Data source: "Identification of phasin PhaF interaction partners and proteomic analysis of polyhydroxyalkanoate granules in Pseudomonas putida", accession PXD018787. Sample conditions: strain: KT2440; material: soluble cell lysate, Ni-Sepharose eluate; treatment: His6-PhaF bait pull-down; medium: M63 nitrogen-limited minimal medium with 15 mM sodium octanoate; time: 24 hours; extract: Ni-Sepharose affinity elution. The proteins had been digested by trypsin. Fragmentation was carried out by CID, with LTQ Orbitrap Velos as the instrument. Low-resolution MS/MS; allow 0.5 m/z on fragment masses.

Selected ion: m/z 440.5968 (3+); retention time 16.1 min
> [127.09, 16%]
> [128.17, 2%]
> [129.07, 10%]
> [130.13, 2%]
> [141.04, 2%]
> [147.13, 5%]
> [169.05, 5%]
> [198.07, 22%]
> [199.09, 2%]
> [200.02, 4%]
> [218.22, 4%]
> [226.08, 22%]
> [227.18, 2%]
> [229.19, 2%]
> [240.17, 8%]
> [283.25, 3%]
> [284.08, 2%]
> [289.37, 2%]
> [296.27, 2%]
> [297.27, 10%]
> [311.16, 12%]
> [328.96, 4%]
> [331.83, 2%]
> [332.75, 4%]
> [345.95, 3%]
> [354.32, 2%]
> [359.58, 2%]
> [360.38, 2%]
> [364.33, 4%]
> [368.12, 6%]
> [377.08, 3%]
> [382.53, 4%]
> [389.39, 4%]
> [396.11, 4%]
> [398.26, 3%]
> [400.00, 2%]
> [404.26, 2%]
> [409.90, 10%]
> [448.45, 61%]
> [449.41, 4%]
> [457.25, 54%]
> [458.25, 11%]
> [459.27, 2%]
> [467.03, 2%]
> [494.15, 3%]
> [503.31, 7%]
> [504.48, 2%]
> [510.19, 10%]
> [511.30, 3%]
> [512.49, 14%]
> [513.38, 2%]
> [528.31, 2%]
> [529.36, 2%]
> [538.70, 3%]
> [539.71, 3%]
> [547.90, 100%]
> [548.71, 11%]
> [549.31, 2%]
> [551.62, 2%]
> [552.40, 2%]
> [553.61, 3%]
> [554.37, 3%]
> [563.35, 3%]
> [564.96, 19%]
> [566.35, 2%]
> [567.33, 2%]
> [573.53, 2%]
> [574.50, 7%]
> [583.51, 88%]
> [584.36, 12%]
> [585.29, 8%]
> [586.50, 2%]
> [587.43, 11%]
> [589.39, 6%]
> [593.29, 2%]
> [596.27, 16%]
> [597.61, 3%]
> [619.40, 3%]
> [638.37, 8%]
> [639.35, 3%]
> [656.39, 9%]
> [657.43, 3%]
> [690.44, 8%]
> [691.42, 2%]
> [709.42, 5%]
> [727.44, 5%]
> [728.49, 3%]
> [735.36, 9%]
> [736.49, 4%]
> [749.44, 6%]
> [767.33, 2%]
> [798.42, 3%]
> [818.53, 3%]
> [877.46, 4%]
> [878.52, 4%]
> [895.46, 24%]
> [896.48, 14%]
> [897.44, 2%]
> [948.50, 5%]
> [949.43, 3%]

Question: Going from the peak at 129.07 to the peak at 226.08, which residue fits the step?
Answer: A residue mass of 97.05, that of proline (P), matches the observed gap of 97.01.

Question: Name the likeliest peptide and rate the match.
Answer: [Carbamidomethyl]-APAAKPAAKPAAAK
Probability: 85%

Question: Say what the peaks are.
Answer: y1+ = 147.13; y5+ = 457.25; y7+ = 656.39; y8+ = 727.44; y8++ = 364.33; y11++ = 512.49; y12++ = 547.90; y13++ = 596.27; b1+ = 129.07; b2+ = 226.08; b4+ = 368.12; b6+ = 593.29; b7++ = 332.75; b8+ = 735.36; b13++ = 587.43; y6-H2O+ = 567.33; a2+ = 198.07; b6++ or b3+ = 297.27; y5+ isotope = 458.25; y7+ isotope = 657.43; b8+ isotope = 736.49

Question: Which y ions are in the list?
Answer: y1, y5, y7, y8, y11, y12 and y13.

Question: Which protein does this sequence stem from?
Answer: Transcriptional regulator (Pput_0215, A5VWY0), residues 277 to 290.

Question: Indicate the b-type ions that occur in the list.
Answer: b1, b2, b4, b6, b7, b8 and b13.

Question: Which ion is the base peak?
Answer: m/z 547.90 is labelled y12++, which refers to the last 12 residues (AAKPAAKPAAAK), charge 2+.